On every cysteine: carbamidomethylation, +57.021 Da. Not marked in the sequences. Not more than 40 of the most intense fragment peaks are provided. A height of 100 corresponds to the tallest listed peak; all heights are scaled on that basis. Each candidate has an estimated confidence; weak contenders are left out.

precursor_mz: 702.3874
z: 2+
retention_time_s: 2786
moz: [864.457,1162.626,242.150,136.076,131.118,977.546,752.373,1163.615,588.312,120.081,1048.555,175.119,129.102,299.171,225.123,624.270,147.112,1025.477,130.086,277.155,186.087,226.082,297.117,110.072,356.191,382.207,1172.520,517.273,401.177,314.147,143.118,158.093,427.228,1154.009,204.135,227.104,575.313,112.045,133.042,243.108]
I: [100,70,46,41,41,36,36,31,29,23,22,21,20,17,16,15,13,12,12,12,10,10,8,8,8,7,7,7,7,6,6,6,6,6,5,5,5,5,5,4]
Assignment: LQNALYLAVNER
Confidence: 0.99
Next best: none in contention
Modified residues: none; Formula: C62H102N18O19; Calculated monoisotopic mass: 1402.7569 Da; Error: +2.4 ppm; Matched intensity: 59%; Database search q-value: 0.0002; Order not fixed by the main ion series: L1-Q2, Y6-L7, V9-E11
Peak identities:
mz,ion
864.46,y7
1162.63,y10
242.15,b2
136.08,immonium Y
977.55,y8
588.31,y5
175.12,y1
299.17,internal-NAL
225.12,b2-NH3
277.16,internal-LY
186.09,internal-NA
356.19,b3
517.27,y4
401.18,y3-NH3
314.15,internal-QNA
158.09,y1-NH3
427.23,b4
243.11,internal-QN

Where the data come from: Protein digestion was performed with trypsin. What were the spectra measured on? Q Exactive.